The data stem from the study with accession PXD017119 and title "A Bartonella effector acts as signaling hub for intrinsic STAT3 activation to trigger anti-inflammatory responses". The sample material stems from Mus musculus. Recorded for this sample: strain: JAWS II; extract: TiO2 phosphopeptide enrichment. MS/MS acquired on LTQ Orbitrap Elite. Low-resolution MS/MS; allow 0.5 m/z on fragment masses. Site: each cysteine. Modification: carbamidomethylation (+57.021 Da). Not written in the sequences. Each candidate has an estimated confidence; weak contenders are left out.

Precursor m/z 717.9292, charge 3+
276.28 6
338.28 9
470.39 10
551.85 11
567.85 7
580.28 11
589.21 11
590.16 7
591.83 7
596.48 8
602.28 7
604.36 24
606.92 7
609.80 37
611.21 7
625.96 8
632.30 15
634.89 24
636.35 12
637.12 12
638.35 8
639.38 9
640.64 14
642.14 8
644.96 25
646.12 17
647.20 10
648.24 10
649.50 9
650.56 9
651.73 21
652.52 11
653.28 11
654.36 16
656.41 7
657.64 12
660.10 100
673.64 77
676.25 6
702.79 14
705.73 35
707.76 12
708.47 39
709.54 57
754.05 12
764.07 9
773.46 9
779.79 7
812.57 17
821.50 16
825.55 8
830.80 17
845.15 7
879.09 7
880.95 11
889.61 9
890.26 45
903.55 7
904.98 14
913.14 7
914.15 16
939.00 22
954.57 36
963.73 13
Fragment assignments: -
Assignment: none found